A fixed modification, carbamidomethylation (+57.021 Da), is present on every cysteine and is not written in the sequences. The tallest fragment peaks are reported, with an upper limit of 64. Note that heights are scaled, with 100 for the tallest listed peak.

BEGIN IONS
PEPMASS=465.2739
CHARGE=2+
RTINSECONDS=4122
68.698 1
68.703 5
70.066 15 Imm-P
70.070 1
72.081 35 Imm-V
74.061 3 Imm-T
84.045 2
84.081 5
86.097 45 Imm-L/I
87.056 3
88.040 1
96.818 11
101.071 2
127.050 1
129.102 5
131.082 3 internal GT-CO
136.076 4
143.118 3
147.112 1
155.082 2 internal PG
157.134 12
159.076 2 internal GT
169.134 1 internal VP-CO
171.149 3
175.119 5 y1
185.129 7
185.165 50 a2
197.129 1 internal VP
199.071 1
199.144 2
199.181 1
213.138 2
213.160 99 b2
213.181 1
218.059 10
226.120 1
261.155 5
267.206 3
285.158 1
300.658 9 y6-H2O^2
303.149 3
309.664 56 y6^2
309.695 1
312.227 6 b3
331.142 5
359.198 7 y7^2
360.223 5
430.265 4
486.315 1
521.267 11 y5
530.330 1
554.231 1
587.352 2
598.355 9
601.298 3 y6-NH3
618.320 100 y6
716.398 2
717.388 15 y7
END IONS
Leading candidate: VLVPGTSTR (fairly confident, 85%)
Theoretical neutral mass: 928.5342 Da
Precursor error: -1.0 ppm
Intensity explained: 79%
Bond coverage: 4 of 8

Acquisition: Experimental condition: organism: Synechococcus; treatment: uninfected. Proteins were digested with trypsin. Spectra from Q Exactive, fragmentation method HCD.